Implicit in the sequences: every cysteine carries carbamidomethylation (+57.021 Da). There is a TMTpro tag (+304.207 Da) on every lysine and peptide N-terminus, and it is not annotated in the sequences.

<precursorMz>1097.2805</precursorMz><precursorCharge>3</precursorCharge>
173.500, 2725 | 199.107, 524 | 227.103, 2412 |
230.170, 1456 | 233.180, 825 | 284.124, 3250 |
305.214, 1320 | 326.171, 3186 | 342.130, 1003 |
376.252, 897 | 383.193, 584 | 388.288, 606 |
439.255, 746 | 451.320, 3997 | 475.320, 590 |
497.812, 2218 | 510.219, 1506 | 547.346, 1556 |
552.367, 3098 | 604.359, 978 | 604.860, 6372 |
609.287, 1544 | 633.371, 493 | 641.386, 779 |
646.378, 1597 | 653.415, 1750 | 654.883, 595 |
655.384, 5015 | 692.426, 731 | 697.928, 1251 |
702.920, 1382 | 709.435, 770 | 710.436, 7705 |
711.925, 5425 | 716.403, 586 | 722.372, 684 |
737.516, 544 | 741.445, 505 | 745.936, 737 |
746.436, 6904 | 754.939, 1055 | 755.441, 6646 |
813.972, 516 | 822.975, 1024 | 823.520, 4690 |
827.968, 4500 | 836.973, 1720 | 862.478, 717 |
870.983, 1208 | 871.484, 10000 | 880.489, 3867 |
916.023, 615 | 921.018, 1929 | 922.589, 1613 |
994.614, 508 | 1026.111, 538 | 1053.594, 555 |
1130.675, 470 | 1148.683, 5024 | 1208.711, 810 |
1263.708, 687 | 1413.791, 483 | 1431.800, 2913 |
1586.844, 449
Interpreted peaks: 451.32 (y1 +K) | 552.37 (y2 +T) | 653.42 (y3 +T) | 710.44 (y4 +G) | 823.52 (y5 +L) | 922.59 (y6 +V) | 1148.68 (y8 +PE) | 1263.71 (y9 +D) | 1431.80 (y11 +PA) | 716.40 (y11++) | 737.52 (b1 +K) | 994.61 (b3 +QE) | 497.81 (b3++) | 547.35 (b4++ +V) | 1208.71 (b5 +D) | 604.86 (b5++) | 655.38 (b6++ +T) | 711.93 (b7++ +L) | 755.44 (b8++ +S) | 836.97 (b9++ +Y) | 880.49 (b10++ +S) | 692.43 (y4-H2O) | 1130.68 (y8-H2O) | 1413.79 (y11-H2O) | 646.38 (b6-H2O++) | 702.92 (b7-H2O++) | 746.44 (b8-H2O++) | 827.97 (b9-H2O++) | 871.48 (b10-H2O++) | 921.02 (b11-H2O++) | 199.11 (internal PE-CO) | 227.10 (internal PE) | 284.12 (internal PAD) | 326.17 (internal PEV) | 342.13 (internal DPE) | 383.19 (internal VPAD) | 439.26 (internal PEVL) | 510.22 (internal PADPE) | 609.29 (internal PADPEV) | 305.21 (intact tag)
Potential peptides:
1. KQEVDTLSYSVPADPEVLGTTK [0.99]
Elemental formula: C128[13C]21H244N28[15N]6O47
Calculated monoisotopic mass: 3288.8275 Da
Error: -2.4 ppm
Intensity explained: 84%
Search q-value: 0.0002
Source protein: Breast carcinoma-amplified sequence 1 homolog (Bcas1, Q3ZB98)
Location: 251-272

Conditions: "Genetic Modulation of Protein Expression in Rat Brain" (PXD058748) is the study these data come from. Organism: Rattus norvegicus. Experimental condition: material: whole brain. Digestion was done with trypsin. Instrument: Orbitrap Fusion (fragmentation by HCD).